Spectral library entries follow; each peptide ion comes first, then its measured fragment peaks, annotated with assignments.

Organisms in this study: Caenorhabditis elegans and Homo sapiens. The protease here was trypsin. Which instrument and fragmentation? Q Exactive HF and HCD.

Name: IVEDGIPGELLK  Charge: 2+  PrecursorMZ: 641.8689
185.165 ... 1000 (a2);
656.399 ... 845 (y6);
136.076 ... 453;
120.081 ... 444;
213.160 ... 439 (b2);
147.113 ... 357 (y1);
129.103 ... 301 (y1-H2O);
110.072 ... 290;
397.210 ... 276 (IPGE internal);
201.123 ... 224;
284.124 ... 218 (PGE internal);
1070.570 ... 218 (y10);
585.314 ... 200;
130.087 ... 193 (y1-NH3);
775.394 ... 147;
175.120 ... 144;
183.149 ... 129;
229.118 ... 128;
510.296 ... 125 (PGELL internal);
102.056 ... 123 (immonium E);
159.091 ... 116;
260.197 ... 103 (y2);
330.185 ... 97;
941.523 ... 95 (y9);
199.181 ... 92;
215.140 ... 90;
143.118 ... 90;
245.078 ... 84;
1072.573 ... 83;
826.503 ... 81 (y8);
211.145 ... 81;
302.098 ... 79 (EDG internal);
187.108 ... 76;
101.072 ... 76;
130.066 ... 74;
217.101 ... 72;
197.129 ... 70;
173.129 ... 68;
373.282 ... 67 (y3);
187.145 ... 66;
482.297 ... 64;
243.135 ... 63;
227.176 ... 63;
157.134 ... 62;
369.176 ... 62;
104.053 ... 60;
1052.557 ... 60 (y10-H2O);
169.134 ... 60;
216.098 ... 58;
258.146 ... 55;
141.103 ... 53;
244.165 ... 53;
415.182 ... 53 (EDGI internal);
171.114 ... 52;
286.142 ... 51 (DGI internal);
199.109 ... 51;
924.469 ... 50;
559.286 ... 49;
157.097 ... 47;
249.160 ... 47;
227.103 ... 46;
189.106 ... 46;
351.169 ... 46;
155.081 ... 46
Probability: 99%

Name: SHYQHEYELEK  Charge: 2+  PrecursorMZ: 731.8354
225.098 ... 1000 (b2);
147.113 ... 475 (y1);
129.102 ... 364 (y1-H2O);
258.145 ... 343 (y2-H2O);
388.162 ... 314 (b3);
713.346 ... 282;
276.156 ... 269 (y2);
537.716 ... 257 (b8++);
130.086 ... 220 (y1-NH3);
110.072 ... 213 (immonium H);
175.119 ... 176;
197.104 ... 173 (a2);
1238.572 ... 148 (y9);
208.072 ... 146;
947.449 ... 144 (y7);
1074.441 ... 133 (b8);
136.076 ... 130 (immonium Y);
389.242 ... 115 (y3);
782.320 ... 111 (b6);
240.135 ... 106;
102.056 ... 105 (immonium E);
850.336 ... 104;
688.323 ... 91 (y10++);
357.177 ... 90;
1075.483 ... 86;
810.393 ... 86 (y6);
329.184 ... 85;
516.223 ... 83 (b4);
258.109 ... 83;
473.200 ... 81 (b7++);
267.109 ... 80 (HE internal);
714.367 ... 77;
594.256 ... 75 (b9++);
166.061 ... 73;
558.236 ... 73 (YQHE internal);
201.124 ... 72;
523.721 ... 71;
681.347 ... 70 (y5);
653.286 ... 69 (b5);
101.071 ... 64 (immonium Q);
559.219 ... 63 (HEYE internal);
783.336 ... 60;
195.088 ... 60;
1058.484 ... 60 (y8-NH3);
243.135 ... 59 (EL internal);
260.198 ... 58;
494.201 ... 58;
344.185 ... 56;
391.663 ... 53 (b6++);
945.386 ... 51 (b7);
210.048 ... 51;
375.228 ... 50;
207.089 ... 48 (b2-H2O);
370.153 ... 48 (b3-H2O);
344.110 ... 48;
721.289 ... 47;
167.093 ... 46;
405.187 ... 46;
687.332 ... 45;
128.071 ... 45;
143.118 ... 44;
963.415 ... 44;
429.185 ... 43;
459.201 ... 43
Probability: 99%

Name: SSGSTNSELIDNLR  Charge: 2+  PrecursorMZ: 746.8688
1131.576 ... 1000;
262.086 ... 966;
129.103 ... 736;
814.442 ... 682;
136.076 ... 643;
147.113 ... 587;
175.119 ... 550 (y1);
110.072 ... 548;
201.124 ... 507;
270.144 ... 448;
199.180 ... 440;
155.082 ... 428;
606.306 ... 367;
173.129 ... 334;
130.087 ... 328;
120.081 ... 324;
229.117 ... 299;
630.361 ... 292 (y5);
591.307 ... 290;
213.086 ... 288;
119.081 ... 288;
171.077 ... 277;
743.450 ... 269 (y6);
517.272 ... 258 (y4);
204.134 ... 251;
959.513 ... 248 (y8);
215.139 ... 243;
200.140 ... 238;
402.246 ... 215 (y3);
171.149 ... 207;
729.370 ... 203;
187.108 ... 200;
214.083 ... 199 (b3-H2O);
318.145 ... 198;
159.077 ... 196;
210.059 ... 192;
183.113 ... 179;
175.071 ... 173 (b2);
169.097 ... 167;
143.118 ... 162;
872.479 ... 158 (y7);
1073.551 ... 157 (y9);
157.061 ... 156 (b2-H2O);
244.166 ... 152;
597.305 ... 150;
275.172 ... 145;
185.092 ... 141;
157.134 ... 141;
228.134 ... 140;
298.140 ... 140;
605.805 ... 139;
242.150 ... 136;
216.098 ... 135;
173.092 ... 134;
1211.608 ... 134;
559.315 ... 132;
590.801 ... 132;
129.066 ... 131;
227.048 ... 129;
970.505 ... 128;
171.112 ... 128;
227.176 ... 122;
199.072 ... 120;
464.228 ... 120
Probability: 99%

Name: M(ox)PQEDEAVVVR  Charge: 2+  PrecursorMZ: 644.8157
545.232 ... 1000;
418.266 ... 538;
147.113 ... 486;
612.815 ... 472 (prec-CH4SO++);
129.102 ... 427;
175.119 ... 425 (y1);
213.033 ... 424;
385.246 ... 366;
916.479 ... 352 (y8);
974.427 ... 308;
317.218 ... 270;
181.098 ... 218 (b2-CH4SO);
367.234 ... 212;
213.087 ... 200;
571.298 ... 189 (y10++);
101.072 ... 182 (immonium Q);
110.072 ... 181;
787.436 ... 179 (y7);
632.286 ... 169;
130.087 ... 169;
272.160 ... 168;
227.176 ... 166;
199.181 ... 156;
635.808 ... 154 (prec-H2O++);
297.155 ... 153;
470.338 ... 151;
1044.529 ... 149 (y9);
373.258 ... 138 (y3);
136.076 ... 136;
762.344 ... 132;
260.197 ... 131;
102.056 ... 131 (immonium E);
226.119 ... 130;
543.359 ... 127 (y5);
672.403 ... 120 (y6);
633.308 ... 117;
198.087 ... 116;
432.228 ... 113;
216.098 ... 109;
1027.502 ... 106 (y9-NH3);
185.165 ... 104;
244.165 ... 100;
120.081 ... 97;
185.092 ... 93;
749.361 ... 92;
626.421 ... 91;
203.103 ... 91;
171.077 ... 91;
197.128 ... 89;
604.300 ... 88;
498.329 ... 87;
531.353 ... 85;
513.761 ... 85 (y9-H2O++);
245.095 ... 84 (b2);
264.097 ... 84;
315.166 ... 84;
148.060 ... 83;
274.187 ... 82 (y2);
472.325 ... 79 (y4);
576.289 ... 79;
228.135 ... 78;
1141.575 ... 77 (y10);
231.097 ... 76;
201.124 ... 76
Probability: 99%

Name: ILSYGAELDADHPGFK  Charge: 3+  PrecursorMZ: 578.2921
199.181 ... 1000 (a2);
223.108 ... 757 (SY-CO internal);
448.256 ... 608 (y4);
136.076 ... 494 (immonium Y);
120.081 ... 392 (immonium F);
308.124 ... 358 (SYG internal);
244.108 ... 353;
227.175 ... 333 (b2);
219.149 ... 303;
161.092 ... 299;
886.408 ... 289 (y8);
999.486 ... 258 (y9);
216.113 ... 223;
247.145 ... 198;
129.102 ... 191 (y1-H2O);
580.274 ... 189;
258.108 ... 185 (GAE internal);
1256.588 ... 181 (y12);
585.316 ... 181 (y5);
251.102 ... 177 (SY internal);
129.066 ... 174 (GA internal);
771.379 ... 170 (y7);
130.065 ... 167;
132.081 ... 167;
261.156 ... 160;
147.113 ... 160 (y1);
1128.531 ... 141 (y10);
679.346 ... 124;
315.146 ... 122;
913.436 ... 119;
221.091 ... 111 (YG internal);
201.123 ... 110 (LS internal);
187.087 ... 107;
628.796 ... 106 (y12++);
198.088 ... 100;
201.087 ... 98 (AE internal);
842.404 ... 98;
171.076 ... 96;
175.119 ... 96;
130.086 ... 90 (y1-NH3);
215.139 ... 89;
351.202 ... 89 (y3);
292.130 ... 89 (YGA internal);
155.081 ... 89 (PG internal);
379.163 ... 84 (SYGA internal);
439.158 ... 77 (DADH internal);
157.133 ... 73;
173.128 ... 71 (LS-CO internal);
330.180 ... 69;
700.342 ... 69 (y6);
243.108 ... 63;
173.092 ... 61 (AE-CO internal);
205.097 ... 61 (GF internal);
178.086 ... 60;
302.113 ... 60;
376.183 ... 59;
143.082 ... 58;
567.300 ... 57;
681.280 ... 53;
1199.563 ... 53 (y11);
229.117 ... 53 (LD internal);
249.124 ... 52;
809.341 ... 52;
199.201 ... 51
Probability: 99%